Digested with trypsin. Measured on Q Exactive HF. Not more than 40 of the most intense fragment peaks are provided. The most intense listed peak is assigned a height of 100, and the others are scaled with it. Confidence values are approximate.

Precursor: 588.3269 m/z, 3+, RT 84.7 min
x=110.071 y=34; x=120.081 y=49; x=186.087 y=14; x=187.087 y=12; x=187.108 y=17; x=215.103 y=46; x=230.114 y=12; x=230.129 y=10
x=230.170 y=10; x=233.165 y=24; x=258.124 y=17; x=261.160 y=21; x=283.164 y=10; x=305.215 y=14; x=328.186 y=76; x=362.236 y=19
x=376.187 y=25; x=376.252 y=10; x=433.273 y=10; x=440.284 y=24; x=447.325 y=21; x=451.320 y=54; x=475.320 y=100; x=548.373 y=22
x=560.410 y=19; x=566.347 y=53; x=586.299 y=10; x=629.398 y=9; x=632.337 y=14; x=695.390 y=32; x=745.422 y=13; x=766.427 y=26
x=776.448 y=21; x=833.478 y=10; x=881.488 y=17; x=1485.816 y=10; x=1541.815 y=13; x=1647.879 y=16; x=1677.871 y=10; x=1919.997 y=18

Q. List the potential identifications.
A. AWTQVLLGQAEDK[TMTpro], probability 99%

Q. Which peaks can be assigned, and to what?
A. {"451.32": "y1", "566.35": "y2", "695.39": "y3", "766.43": "y4", "258.12": "b2", "586.30": "b5", "230.13": "a2", "305.22": "tag ion"}

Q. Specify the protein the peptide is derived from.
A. Cytoplasmic dynein 1 heavy chain 1 (Dync1h1, P38650), residues 919 to 931; the same sequence is also encoded elsewhere (other genes: 1).